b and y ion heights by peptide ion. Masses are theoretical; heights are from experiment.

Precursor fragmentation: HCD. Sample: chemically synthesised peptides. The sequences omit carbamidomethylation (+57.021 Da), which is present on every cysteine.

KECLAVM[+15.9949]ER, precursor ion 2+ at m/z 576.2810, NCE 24
175.119; 274 = y1
258.145; 145 = b2
304.162; 37 = y2
418.175; 123 = b3
447.712; 93 = y7(2+)
451.197; 219 = y3
512.234; 41 = y8(2+)
531.260; 223 = b4
550.265; 302 = y4
602.297; 144 = b5
621.302; 541 = y5
701.365; 122 = b6
734.387; 292 = y6
848.400; 28 = b7
894.417; 923 = y7
977.443; 217 = b8
1023.460; 1000 = y8

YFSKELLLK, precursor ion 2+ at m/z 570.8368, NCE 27
147.113; 245 = y1
260.197; 130 = y2
311.139; 270 = b2
372.255; 7 = y6(2+)
373.281; 45 = y3
398.171; 44 = b3
415.771; 182 = y7(2+)
441.242; 14 = b7(2+)
486.365; 55 = y4
489.305; 437 = y8(2+)
497.784; 9 = b8(2+)
526.266; 14 = b4
615.408; 112 = y5
655.309; 38 = b5
743.503; 119 = y6
768.393; 67 = b6
830.535; 1000 = y7
881.477; 196 = b7
977.603; 132 = y8
994.561; 133 = b8

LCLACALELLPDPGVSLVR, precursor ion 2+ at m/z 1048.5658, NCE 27
175.119; 80 = y1
274.122; 111 = b2
387.206; 93 = b3
458.243; 65 = b4
474.303; 27 = y4
727.446; 1000 = y7
802.395; 76 = b7
931.438; 182 = b8
939.526; 929 = y9
1044.522; 156 = b9
1052.610; 324 = y10
1157.606; 58 = b10
1165.694; 209 = y11
1294.737; 202 = y12
1407.821; 158 = y13
1478.858; 105 = y14
1638.888; 84 = y15
1709.925; 29 = y16

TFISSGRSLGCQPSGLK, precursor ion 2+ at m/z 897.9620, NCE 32
147.113; 295 = y1
249.123; 628 = b2
260.197; 114 = y2
317.218; 398 = y3
501.303; 1000 = y5
717.362; 101 = y14(2+)
749.394; 78 = b7
773.904; 232 = y15(2+)
846.414; 121 = y8
847.438; 125 = y16(2+)
949.510; 137 = b9
1166.562; 290 = b11
1294.621; 875 = b12
1433.717; 323 = y14
1478.706; 112 = b14
1535.727; 275 = b15
1648.811; 95 = b16

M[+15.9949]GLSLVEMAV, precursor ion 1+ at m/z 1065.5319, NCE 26
205.064; 107 = b2
318.148; 469 = b3
405.180; 191 = b4
518.264; 509 = b5
617.333; 1000 = b6
746.375; 805 = b7
877.416; 764 = b8
948.453; 824 = b9

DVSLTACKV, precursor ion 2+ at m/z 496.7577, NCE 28
118.086; 22 = y1
215.103; 371 = b2
246.181; 115 = y2
289.652; 11 = y5(2+)
302.135; 139 = b3
346.194; 6 = y6(2+)
389.710; 6 = y7(2+)
406.212; 135 = y3
415.219; 15 = b4
439.244; 7 = y8(2+)
477.249; 156 = y4
516.266; 17 = b5
578.297; 470 = y5
691.381; 185 = y6
747.334; 9 = b7
778.413; 1000 = y7
875.429; 6 = b8

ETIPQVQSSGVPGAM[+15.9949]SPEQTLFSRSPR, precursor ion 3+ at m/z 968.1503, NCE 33
175.119; 50 = y1
231.098; 258 = b2
272.172; 102 = y2
344.182; 46 = b3
359.204; 71 = y3
546.301; 72 = y9(2+)
569.293; 26 = b5
659.349; 147 = y11(2+)
668.361; 32 = b6
702.865; 53 = y12(2+)
776.383; 23 = y13(2+)
840.412; 43 = y15(2+)
862.489; 24 = y7
888.939; 1000 = y16(2+)
938.473; 97 = y17(2+)
966.983; 264 = y18(2+)
1010.499; 302 = y19(2+)
1054.016; 624 = y20(2+)
1118.045; 601 = y21(2+)
1126.574; 36 = b11
1167.579; 445 = y22(2+)
1231.608; 108 = y23(2+)
1272.624; 29 = b24(2+)
1280.135; 370 = y24(2+)
1280.648; 561 = b13
1317.691; 32 = y11

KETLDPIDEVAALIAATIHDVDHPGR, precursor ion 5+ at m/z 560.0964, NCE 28
329.193; 64 = y3
382.860; 32 = y10(3+)
406.539; 52 = y11(3+)
430.218; 154 = y12(3+)
456.737; 44 = b8(2+)
466.252; 118 = y4
466.720; 111 = y8(2+)
467.913; 252 = y13(3+)
472.277; 38 = b4
505.607; 245 = y14(3+)
521.259; 166 = b9(2+)
523.262; 80 = y9(2+)
529.286; 173 = y15(3+)
552.965; 210 = y16(3+)
570.793; 97 = b10(2+)
573.786; 168 = y10(2+)
581.279; 28 = y5
585.988; 39 = y17(3+)
587.304; 65 = b5
606.311; 81 = b11(2+)
609.305; 423 = y11(2+)
641.830; 71 = b12(2+)
644.823; 1000 = y12(2+)
680.347; 26 = y6
698.372; 48 = b13(2+)
701.365; 727 = y13(2+)
757.907; 190 = y14(2+)
793.426; 110 = y15(2+)
795.374; 39 = y7
828.944; 127 = y16(2+)
912.467; 85 = b8
932.433; 40 = y8
1041.510; 285 = b9
1140.578; 28 = b10
1282.652; 24 = b12

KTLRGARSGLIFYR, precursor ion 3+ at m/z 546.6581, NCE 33
175.119; 1000 = y1
230.150; 36 = b2
243.129; 27 = y3(2+)
299.671; 29 = y4(2+)
338.182; 84 = y2
392.251; 226 = b7(2+)
435.767; 30 = b8(2+)
485.251; 242 = y3
499.335; 24 = b4
506.290; 27 = y8(2+)
520.820; 121 = b10(2+)
570.320; 278 = y10(2+)
577.362; 320 = b11(2+)
598.335; 252 = y4
650.896; 446 = b12(2+)
711.419; 30 = y5
732.428; 213 = b13(2+)
768.440; 95 = y6
855.472; 154 = y7

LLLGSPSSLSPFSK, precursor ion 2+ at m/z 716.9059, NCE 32
147.113; 26 = y1
227.175; 868 = b2
234.145; 89 = y2
340.259; 54 = b3
381.213; 30 = y3
397.281; 30 = b4
426.727; 7 = y8(2+)
475.253; 328 = y9(2+)
478.266; 565 = y4
484.313; 37 = b5
518.769; 90 = y10(2+)
547.280; 35 = y11(2+)
565.298; 260 = y5
603.822; 27 = y12(2+)
660.364; 11 = y13(2+)
678.382; 75 = y6
765.414; 126 = y7
852.446; 132 = y8
949.499; 1000 = y9
955.546; 7 = b10
1036.531; 207 = y10
1093.552; 708 = y11
1206.636; 456 = y12
1319.721; 18 = y13

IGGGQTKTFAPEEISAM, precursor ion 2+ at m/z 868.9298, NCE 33
150.058; 365 = y1
171.113; 58 = b2
221.095; 180 = y2
228.134; 44 = b3
285.156; 26 = b4
308.127; 125 = y3
413.214; 88 = b5
421.212; 43 = y4
481.259; 34 = b10(2+)
514.262; 68 = b6
529.785; 72 = b11(2+)
642.357; 124 = b7
658.828; 312 = b13(2+)
715.370; 18 = b14(2+)
743.405; 105 = b8
758.886; 24 = b15(2+)
776.349; 120 = y7
847.387; 23 = y8
890.473; 181 = b9
961.510; 1000 = b10
1187.605; 116 = b12
1316.648; 272 = b13
1429.732; 31 = b14

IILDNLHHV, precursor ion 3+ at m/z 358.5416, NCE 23
118.086; 283 = y1
227.175; 225 = b2
255.145; 222 = y2
367.683; 125 = y6(2+)
392.204; 205 = y3
424.225; 1000 = y7(2+)
480.767; 263 = y8(2+)
505.288; 153 = y4
619.331; 186 = y5
734.358; 835 = y6
847.442; 244 = y7

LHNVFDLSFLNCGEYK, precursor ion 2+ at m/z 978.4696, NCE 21
251.150; 987 = b2
310.176; 277 = y2
464.262; 615 = b4
496.240; 219 = y4
611.330; 266 = b5
726.357; 279 = b6
770.314; 258 = y6
839.441; 377 = b7
883.398; 198 = y7
921.928; 806 = y15(2+)
926.473; 231 = b8
1030.466; 323 = y8
1117.498; 423 = y9
1186.625; 311 = b10
1230.582; 289 = y10
1345.609; 279 = y11
1460.699; 178 = b12
1492.678; 927 = y12
1591.746; 264 = y13
1705.789; 1000 = y14